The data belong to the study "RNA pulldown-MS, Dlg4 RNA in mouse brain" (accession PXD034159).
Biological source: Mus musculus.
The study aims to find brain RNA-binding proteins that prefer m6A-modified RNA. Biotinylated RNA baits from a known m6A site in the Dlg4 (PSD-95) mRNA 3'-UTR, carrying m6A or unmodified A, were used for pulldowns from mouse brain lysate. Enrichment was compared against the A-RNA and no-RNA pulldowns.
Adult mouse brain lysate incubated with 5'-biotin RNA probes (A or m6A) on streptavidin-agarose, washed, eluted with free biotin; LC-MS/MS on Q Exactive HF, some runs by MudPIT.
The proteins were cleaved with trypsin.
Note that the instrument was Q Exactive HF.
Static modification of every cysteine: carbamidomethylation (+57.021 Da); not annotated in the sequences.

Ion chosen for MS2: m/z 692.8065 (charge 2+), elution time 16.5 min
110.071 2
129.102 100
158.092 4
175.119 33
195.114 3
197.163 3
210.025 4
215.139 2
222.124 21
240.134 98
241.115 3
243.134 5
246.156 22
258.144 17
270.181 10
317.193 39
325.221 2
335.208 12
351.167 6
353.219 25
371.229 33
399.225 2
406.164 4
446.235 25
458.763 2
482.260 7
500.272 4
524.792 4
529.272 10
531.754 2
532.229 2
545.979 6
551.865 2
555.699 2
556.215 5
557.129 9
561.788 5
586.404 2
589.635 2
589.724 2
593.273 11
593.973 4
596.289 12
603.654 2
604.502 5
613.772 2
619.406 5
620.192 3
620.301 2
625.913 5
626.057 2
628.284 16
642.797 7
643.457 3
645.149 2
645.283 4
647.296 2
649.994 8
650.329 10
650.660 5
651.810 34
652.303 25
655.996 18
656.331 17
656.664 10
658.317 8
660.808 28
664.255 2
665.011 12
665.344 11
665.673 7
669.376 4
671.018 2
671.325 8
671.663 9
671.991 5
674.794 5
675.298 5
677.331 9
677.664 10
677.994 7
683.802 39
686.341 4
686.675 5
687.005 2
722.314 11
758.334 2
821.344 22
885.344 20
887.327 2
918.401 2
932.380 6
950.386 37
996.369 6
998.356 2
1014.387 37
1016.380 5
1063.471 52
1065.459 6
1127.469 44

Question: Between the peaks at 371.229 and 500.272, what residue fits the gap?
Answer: The two peaks differ by 129.043; this matches glutamate (E), residue mass 129.043.

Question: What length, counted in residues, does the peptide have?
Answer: Residues: 11.

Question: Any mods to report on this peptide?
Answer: Yes. Modification(s): dioxidation on M5 and oxidation on M7.

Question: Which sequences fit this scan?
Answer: {"EKLEM[Dioxidation]EM[Oxidation]EAAR": 0.90}

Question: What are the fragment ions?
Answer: [(240.134, "b2-H2O"), (1063.471, "y9-CH4SO"), (1127.469, "y9"), (317.193, "y3"), (683.802, "precursor-H2O^2+"), (950.386, "y8-CH4SO"), (1014.387, "y8"), (175.119, "y1"), (371.229, "b3"), (660.808, "precursor-CH4SO^2+"), (446.235, "y4"), (353.219, "b3-H2O"), (821.344, "y7-CH4SO"), (246.156, "y2"), (885.344, "y7"), (258.144, "b2"), (628.284, "y10^2+"), (596.289, "y10-CH4SO^2+"), (722.314, "y6"), (593.273, "y5"), (529.272, "y5-CH4SO"), (658.317, "y6-CH4SO"), (482.260, "b4-H2O"), (996.369, "y8-H2O"), (243.134, "int. LE"), (500.272, "b4"), (406.164, "int. LEM[Dioxidation]"), (158.092, "y1-NH3"), (241.115, "b2-NH3"), (215.139, "int. LE-CO")]

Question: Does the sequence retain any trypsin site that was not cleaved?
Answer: Yes; the enzyme missed 1, after K2.

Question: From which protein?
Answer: Non-POU domain-containing octamer-binding protein (Nono, Q99K48), residues 296 to 306.